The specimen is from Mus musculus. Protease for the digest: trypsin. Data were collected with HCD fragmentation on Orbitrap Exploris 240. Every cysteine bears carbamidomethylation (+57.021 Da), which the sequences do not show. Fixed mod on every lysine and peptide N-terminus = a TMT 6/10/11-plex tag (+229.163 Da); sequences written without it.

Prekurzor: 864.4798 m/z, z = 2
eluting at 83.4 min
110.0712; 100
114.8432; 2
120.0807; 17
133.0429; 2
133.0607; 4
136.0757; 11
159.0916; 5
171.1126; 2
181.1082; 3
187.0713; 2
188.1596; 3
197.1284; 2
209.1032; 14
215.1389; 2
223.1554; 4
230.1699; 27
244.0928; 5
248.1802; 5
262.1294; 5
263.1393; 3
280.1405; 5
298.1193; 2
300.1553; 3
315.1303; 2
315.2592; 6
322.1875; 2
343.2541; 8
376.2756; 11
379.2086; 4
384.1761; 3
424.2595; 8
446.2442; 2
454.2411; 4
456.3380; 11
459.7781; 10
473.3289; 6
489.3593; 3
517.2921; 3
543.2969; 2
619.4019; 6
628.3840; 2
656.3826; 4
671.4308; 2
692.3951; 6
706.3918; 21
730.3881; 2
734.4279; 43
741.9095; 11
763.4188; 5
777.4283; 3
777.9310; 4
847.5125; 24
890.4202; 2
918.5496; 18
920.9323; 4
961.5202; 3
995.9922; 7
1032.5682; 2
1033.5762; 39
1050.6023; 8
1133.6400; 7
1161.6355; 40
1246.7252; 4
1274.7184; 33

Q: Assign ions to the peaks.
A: 454.2411 (y5) | 343.2541 (b1) | 456.3380 (b2) | 619.4019 (b3) | 734.4279 (b4) | 847.5125 (b5) | 918.5496 (b6) | 1033.5762 (b7) | 1161.6355 (b8) | 1274.7184 (b9) | 706.3918 (b10++) | 741.9095 (b11++) | 777.4283 (b12++) | 315.2592 (a1) | 1133.6400 (a8) | 1246.7252 (a9) | 171.1126 (internal AV) | 181.1082 (internal HA-CO) | 187.0713 (internal AD) | 209.1032 (internal HA) | 244.0928 (internal DQ) | 280.1405 (internal HAA) | 300.1553 (internal DLA) | 315.1303 (internal ADQ) | 322.1875 (internal LHA) | 379.2086 (internal QLH) | 110.0712 (imm H) | 136.0757 (imm Y) | 230.1699 (intact tag) | 777.9310 (b12++ isotope)

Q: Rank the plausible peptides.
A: LLYDLADQLHAAVG [0.99]

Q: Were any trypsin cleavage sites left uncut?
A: Missed cleavages: none.